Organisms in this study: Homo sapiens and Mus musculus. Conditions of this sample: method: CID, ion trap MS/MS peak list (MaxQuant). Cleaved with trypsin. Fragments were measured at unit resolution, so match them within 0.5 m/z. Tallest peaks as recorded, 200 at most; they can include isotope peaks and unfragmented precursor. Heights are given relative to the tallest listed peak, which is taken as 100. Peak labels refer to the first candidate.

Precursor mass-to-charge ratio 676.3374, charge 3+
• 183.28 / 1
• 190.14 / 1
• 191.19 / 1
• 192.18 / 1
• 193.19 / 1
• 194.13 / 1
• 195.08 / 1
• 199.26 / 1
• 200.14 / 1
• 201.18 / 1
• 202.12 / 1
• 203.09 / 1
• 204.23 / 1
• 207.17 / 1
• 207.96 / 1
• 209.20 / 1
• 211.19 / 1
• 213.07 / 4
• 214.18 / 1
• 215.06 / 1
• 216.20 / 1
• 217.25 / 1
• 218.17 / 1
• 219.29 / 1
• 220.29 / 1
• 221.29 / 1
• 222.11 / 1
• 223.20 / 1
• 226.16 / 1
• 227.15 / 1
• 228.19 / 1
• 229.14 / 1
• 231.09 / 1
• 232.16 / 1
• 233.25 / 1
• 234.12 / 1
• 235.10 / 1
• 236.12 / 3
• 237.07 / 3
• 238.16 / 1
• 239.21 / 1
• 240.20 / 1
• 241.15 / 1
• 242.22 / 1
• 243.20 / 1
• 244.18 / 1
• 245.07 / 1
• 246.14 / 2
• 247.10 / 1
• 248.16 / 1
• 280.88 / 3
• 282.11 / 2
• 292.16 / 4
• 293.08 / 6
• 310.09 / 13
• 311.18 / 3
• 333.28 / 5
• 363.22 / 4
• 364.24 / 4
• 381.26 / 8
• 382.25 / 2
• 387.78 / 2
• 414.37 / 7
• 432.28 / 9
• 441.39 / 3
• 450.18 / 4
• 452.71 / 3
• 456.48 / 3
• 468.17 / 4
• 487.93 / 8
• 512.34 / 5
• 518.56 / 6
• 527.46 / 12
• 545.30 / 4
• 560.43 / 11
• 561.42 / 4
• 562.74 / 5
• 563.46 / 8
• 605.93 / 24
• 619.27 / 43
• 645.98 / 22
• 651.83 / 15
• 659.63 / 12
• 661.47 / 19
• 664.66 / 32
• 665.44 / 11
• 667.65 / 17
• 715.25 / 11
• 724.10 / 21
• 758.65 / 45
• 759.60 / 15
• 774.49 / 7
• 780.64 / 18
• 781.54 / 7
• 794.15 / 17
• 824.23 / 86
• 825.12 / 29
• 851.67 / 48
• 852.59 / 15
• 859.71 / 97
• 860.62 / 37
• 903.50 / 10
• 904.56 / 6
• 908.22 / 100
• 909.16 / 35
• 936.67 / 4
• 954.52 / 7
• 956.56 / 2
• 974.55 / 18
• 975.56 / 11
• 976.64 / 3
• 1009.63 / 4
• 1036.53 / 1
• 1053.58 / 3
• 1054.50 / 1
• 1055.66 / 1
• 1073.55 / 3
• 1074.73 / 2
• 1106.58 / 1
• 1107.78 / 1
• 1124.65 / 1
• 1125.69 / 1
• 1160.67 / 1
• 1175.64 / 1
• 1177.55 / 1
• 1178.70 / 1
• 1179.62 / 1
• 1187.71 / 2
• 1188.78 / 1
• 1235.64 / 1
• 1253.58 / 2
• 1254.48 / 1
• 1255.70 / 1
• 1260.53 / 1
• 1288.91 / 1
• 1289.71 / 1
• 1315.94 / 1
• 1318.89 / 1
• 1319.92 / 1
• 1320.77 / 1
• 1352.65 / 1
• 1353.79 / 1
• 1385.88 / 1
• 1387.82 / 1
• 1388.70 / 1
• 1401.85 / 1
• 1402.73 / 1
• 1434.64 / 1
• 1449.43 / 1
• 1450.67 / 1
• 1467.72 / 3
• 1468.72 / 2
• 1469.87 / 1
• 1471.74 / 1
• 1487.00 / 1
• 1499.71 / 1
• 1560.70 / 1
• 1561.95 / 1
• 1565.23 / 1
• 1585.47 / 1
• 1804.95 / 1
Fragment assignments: 333.28 [y3], 432.28 [y4], 560.43 [y5], 280.88 [y5^2], 774.49 [y7], 387.78 [y7^2], 903.50 [y8], 974.55 [y9], 487.93 [y9^2], 1073.55 [y10], 659.63 [y12^2], 724.10 [y13^2], 780.64 [y14^2], 824.23 [y15^2], 859.71 [y16^2], 619.27 [y17^3], 310.09 [b2], 381.26 [b3], 468.17 [b4], 954.52 [b8], 1053.58 [b9], 527.46 [b9^2], 562.74 [b10^2], 1467.72 [b13], 414.37 [y4-18], 956.56 [y9-18], 292.16 [b2-18], 363.22 [b3-18], 450.18 [b4-18], 715.25 [y13-18^2 or y13-17^2], 382.25 [b3 M+1], 561.42 [y5 M+1], 904.56 [y8 M+1], 975.56 [y9 M+1], 1054.50 [b9 M+1], 1074.73 [y10 M+1], 1468.72 [b13 M+1]
Assignment: [+57.0215]-DHASIQMNVAEVDKVTGR (prob. 40%) / DH[+57.0215]ASIQMNVAEVDKVTGR (prob. 25%) / D[+57.0215]HASIQMNVAEVDKVTGR (prob. 5%)
Localization is not certain.